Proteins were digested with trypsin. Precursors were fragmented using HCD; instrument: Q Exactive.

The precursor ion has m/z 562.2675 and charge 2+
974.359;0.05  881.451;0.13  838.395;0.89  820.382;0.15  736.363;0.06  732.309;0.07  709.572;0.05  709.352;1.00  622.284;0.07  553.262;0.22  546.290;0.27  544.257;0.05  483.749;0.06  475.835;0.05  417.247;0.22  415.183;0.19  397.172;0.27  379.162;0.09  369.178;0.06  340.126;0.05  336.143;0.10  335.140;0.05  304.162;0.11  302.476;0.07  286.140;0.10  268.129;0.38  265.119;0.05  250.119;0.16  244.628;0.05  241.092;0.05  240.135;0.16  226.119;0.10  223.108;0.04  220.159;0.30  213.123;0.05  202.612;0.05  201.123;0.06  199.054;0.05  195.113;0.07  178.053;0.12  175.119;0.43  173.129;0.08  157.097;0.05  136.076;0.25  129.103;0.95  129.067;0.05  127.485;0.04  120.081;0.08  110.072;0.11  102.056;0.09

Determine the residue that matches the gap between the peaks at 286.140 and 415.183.
With a residue mass of 129.043, glutamate (E) matches the gap of 129.043.

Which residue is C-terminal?
R = arginine.

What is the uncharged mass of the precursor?
The m/z less the proton mass (1.00728), all multiplied by 2, is 1122.520 Da.

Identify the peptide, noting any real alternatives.
[Formyl]-EKEYEIER (confidence 90%)

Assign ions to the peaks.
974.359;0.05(none)  881.451;0.13(none)  838.395;0.89(y6)  820.382;0.15(none)  736.363;0.06(none)  732.309;0.07(none)  709.572;0.05(none)  709.352;1.00(y5)  622.284;0.07(none)  553.262;0.22(parent-18(2+))  546.290;0.27(y4)  544.257;0.05(none)  483.749;0.06(y7(2+))  475.835;0.05(none)  417.247;0.22(y3)  415.183;0.19(b3)  397.172;0.27(b3-18)  379.162;0.09(none)  369.178;0.06(none)  340.126;0.05(none)  336.143;0.10(none)  335.140;0.05(none)  304.162;0.11(y2)  302.476;0.07(none)  286.140;0.10(b2)  268.129;0.38(b2-18)  265.119;0.05(none)  250.119;0.16(none)  244.628;0.05(none)  241.092;0.05(none)  240.135;0.16(none)  226.119;0.10(none)  223.108;0.04(none)  220.159;0.30(none)  213.123;0.05(none)  202.612;0.05(none)  201.123;0.06(none)  199.054;0.05(none)  195.113;0.07(none)  178.053;0.12(none)  175.119;0.43(y1)  173.129;0.08(none)  157.097;0.05(none)  136.076;0.25(imm Y)  129.103;0.95(none)  129.067;0.05(none)  127.485;0.04(none)  120.081;0.08(none)  110.072;0.11(none)  102.056;0.09(imm E)

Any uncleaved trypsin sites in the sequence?
1 (after K2).